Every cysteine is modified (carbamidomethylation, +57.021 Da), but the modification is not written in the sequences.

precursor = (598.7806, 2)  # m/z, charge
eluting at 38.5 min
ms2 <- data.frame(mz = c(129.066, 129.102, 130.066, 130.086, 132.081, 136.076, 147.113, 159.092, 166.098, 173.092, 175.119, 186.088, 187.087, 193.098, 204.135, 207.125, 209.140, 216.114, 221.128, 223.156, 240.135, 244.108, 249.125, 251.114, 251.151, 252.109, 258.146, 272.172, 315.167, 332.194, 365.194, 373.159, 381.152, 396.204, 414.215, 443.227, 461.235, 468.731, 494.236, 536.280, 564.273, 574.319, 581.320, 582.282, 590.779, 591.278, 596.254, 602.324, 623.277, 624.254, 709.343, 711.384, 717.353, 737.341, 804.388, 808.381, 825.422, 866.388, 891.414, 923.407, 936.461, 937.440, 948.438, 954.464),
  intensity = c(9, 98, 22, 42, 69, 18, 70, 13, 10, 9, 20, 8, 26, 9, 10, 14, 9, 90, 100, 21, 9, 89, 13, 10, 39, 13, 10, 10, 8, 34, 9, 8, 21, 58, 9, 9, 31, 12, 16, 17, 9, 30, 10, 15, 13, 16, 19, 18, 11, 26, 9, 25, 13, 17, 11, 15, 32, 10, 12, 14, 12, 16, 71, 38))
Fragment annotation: y1 = 175.119; a2 = 221.128; b2 = 249.125; y5 = 602.324; y6 = 717.353; y7 = 804.388; y8 = 891.414; y9 = 948.438
Best hit: TFGSSDAEVQR
Estimated probability: 0.99
Competing matches: none found
Elemental formula: C49H77N15O20
Calculated mass: 1195.5469 Da
Explained intensity: 17%
Source protein: pseudouridine 5'-phosphatase (A0A8R2DPC5)
Position in protein: 138-148
Measured neutral mass: 1195.547 Da

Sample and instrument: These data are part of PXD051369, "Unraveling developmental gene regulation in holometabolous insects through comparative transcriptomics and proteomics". Organism of origin: Bombyx mori. Recorded for this sample: material: whole animal; time: egg, freshly laid (white); stage: egg. Protease for the digest: trypsin. For these measurements the instrument was Orbitrap Exploris 480 and fragmentation was done by HCD.